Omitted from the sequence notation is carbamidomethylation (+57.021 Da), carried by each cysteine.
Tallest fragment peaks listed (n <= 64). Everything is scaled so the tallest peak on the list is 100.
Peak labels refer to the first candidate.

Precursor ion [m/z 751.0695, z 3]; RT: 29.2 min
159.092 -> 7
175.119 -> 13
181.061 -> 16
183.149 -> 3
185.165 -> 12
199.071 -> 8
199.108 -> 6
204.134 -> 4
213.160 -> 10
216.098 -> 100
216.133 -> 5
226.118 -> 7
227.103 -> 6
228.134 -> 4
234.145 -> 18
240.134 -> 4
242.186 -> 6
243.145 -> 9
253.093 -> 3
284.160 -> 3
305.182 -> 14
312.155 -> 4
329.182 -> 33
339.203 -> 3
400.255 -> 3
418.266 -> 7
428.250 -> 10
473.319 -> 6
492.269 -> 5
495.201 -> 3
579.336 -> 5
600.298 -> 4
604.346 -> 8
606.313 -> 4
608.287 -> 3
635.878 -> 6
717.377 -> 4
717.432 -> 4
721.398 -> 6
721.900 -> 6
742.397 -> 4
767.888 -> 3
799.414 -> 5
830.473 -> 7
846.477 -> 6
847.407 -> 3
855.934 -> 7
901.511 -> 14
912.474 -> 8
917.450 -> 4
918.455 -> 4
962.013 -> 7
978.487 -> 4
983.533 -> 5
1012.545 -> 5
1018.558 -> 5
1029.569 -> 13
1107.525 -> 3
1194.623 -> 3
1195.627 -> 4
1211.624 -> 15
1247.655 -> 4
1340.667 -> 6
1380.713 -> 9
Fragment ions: {"234.145": "y2+", "305.182": "y3+", "418.266": "y4+", "604.346": "y5+", "717.432": "y6+", "846.477": "y7+", "983.533": "y8+", "492.269": "y8++", "1211.624": "y10+", "606.313": "y10++", "1340.667": "y11+", "855.934": "y14++", "912.474": "y15++", "962.013": "y16++", "1018.558": "y17++", "216.098": "b2+", "329.182": "b3+", "428.250": "b4+", "767.888": "b13++", "216.133": "y2-H2O+", "400.255": "y4-H2O+", "199.071": "b2-NH3+", "312.155": "b3-NH3+", "185.165": "internal IV-CO", "199.108": "internal EP-CO", "213.160": "internal IV", "227.103": "internal EP", "228.134": "internal IN", "243.145": "internal NK", "495.201": "internal EPMH", "608.287": "internal PMHEI", "159.092": "immonium W"}
First choice: SQIVINKQEPMHEIWLASK (confidence 99%)
PTMs: none
Elemental formula: C101H163N27O29S
Explained intensity: 65%
Bond coverage: 13 of 18
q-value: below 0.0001
Source protein: Iron-sulfur cluster assembly protein CyaY (cyaY, B6EP83)
Position in protein: 45-63
Order not shown by the fragments: S1-Q2, N6-Q8, P10-M11, S18-K19

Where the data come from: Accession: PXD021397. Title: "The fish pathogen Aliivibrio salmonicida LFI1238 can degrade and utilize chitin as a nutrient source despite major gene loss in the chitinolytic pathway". Sampled organism(s): Aliivibrio salmonicida LFI1238. Conditions of this sample: strain: LFI1238; medium: minimal medium with 1% beta-chitin as sole carbon source; time: mid-exponential phase. Peptides were generated by digestion with trypsin. Which instrument and fragmentation? Q Exactive and HCD.